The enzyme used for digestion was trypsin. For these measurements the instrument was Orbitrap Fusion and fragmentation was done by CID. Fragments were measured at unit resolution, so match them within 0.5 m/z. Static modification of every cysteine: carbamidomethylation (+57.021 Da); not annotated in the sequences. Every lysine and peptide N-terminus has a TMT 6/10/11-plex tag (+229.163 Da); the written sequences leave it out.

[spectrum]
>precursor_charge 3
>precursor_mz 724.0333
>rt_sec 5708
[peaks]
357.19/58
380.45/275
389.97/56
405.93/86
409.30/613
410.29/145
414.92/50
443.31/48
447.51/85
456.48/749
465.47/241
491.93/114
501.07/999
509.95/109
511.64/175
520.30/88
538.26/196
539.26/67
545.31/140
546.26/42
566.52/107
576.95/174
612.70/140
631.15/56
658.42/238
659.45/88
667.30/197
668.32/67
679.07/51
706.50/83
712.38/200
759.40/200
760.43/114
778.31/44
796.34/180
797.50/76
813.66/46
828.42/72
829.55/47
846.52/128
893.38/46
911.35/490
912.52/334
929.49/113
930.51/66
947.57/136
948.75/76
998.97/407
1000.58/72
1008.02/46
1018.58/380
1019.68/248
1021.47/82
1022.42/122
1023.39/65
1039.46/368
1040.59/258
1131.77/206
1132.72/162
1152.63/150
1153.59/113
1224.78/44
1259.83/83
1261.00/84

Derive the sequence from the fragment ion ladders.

Precursor m/z = 724.0333, charge = 3+, neutral mass = 2169.078 Da.

Reading from the C-terminal end, the y series starts at water plus a proton (19.018):
y ion 409.30: +390.28 = an unresolved gap
y ion 538.26: +128.96 = E
y ion 667.30: +129.04 = E
y ion 796.34: +129.04 = E
y ion 911.35: +115.01 = D
y ion 1039.46: +128.11 = Q
y ion 1152.63: +113.17 = L/I
From the last y ion up to MH+: 1017.46 = an unresolved gap

Here is the b series, read from the N-terminus and starting from a proton (1.007):
b ion 545.31: +544.30 = a mass that would fit E + W, after taking off the terminal +229.16
b ion 658.42: +113.11 = L/I
b ion 759.40: +100.98 = T
b ion 846.52: +87.12 = S
b ion 947.57: +101.05 = T
b ion 1018.58: +71.01 = A
b ion 1131.77: +113.19 = L/I
b ion 1259.83: +128.06 = Q

Reading, N- to C-terminus: [544.30]LTSTALQDEEE[390.28] (unresolved stretches are given as masses). Leu and Ile weigh the same, so both are written L.

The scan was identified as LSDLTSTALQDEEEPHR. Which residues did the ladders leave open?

Gap 544.30 -> [TMT6plex]-LSD (544.306)
Gap 390.28 -> PHR (390.213)
Whole peptide: calculated 2169.075 Da, measured 2169.078.

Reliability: very high, 99%
Interpreted peaks: 409.30: y3+, 410.29: y3+ isotope, 456.48: y7++, 501.07: b8-H2O++, 509.95: b8++, 520.30: y8++ or y4-H2O+, 538.26: y4+, 539.26: y4+ isotope, 545.31: b3+, 546.26: b3+ isotope, 566.52: b9++, 576.95: y9++, 612.70: y10++, 658.42: b4+, 659.45: b4+ isotope, 667.30: y5+, 668.32: y5+ isotope, 679.07: b11-H2O++, 706.50: y12++, 759.40: b5+, 760.43: b5+ isotope, 778.31: y6-H2O+, 796.34: y6+, 797.50: y6+ isotope, 813.66: y14++, 828.42: b6-H2O+, 829.55: b6-H2O+ isotope, 846.52: b6+, 893.38: y7-H2O+, 911.35: y7+, 912.52: y7+ isotope, 929.49: b7-H2O+, 930.51: b7-H2O+ isotope, 947.57: b7+, 948.75: b7+ isotope, 998.97: b16++, 1000.58: b8-H2O+, 1018.58: b8+, 1019.68: b8+ isotope, 1021.47: y8-H2O+, 1022.42: y8-NH3+, 1023.39: y8-NH3+ isotope, 1039.46: y8+, 1040.59: y8+ isotope, 1131.77: b9+, 1132.72: b9+ isotope, 1152.63: y9+, 1153.59: y9+ isotope, 1259.83: b10+